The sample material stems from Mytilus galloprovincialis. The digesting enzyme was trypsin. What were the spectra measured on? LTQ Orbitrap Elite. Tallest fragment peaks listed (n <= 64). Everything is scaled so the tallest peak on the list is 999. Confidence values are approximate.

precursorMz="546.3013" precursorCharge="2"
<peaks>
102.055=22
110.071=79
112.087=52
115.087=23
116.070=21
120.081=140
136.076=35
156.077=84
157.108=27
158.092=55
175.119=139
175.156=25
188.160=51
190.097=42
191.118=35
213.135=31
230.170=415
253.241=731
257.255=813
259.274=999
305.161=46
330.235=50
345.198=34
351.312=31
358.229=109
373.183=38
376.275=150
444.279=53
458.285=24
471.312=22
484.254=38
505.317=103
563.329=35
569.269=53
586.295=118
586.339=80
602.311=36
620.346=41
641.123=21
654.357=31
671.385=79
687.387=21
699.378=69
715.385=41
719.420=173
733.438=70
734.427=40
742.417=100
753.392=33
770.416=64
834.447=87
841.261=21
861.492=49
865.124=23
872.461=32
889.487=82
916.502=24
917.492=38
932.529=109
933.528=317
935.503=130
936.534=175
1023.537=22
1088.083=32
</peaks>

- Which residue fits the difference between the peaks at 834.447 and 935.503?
  The gap is 101.056, which matches threonine (T), residue mass 101.048.

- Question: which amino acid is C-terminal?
  Arginine, i.e. R.

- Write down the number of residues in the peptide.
  A total of 10 residues.

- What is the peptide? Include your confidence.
  #1 RTDGVGLAFR | confident, 99%

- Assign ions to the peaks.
  112.09 immonium R-NH3; 120.08 immonium F; 157.11 y1-H2O; 158.09 y1-NH3; 175.12 y1; 305.16 y2-NH3; 373.18 b3; 563.33 y5; 569.27 b6-NH3; 586.30 b6; 671.39 a7; 699.38 b7; 719.42 y7; 742.42 a8; 753.39 b8-NH3; 770.42 b8; 834.45 y8; 889.49 a9; 917.49 b9; 935.50 y9

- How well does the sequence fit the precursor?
  Theoretical m/z = 546.3014, thus error = -0.3 ppm.

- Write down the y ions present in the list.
  y1, y5, y7, y8 and y9.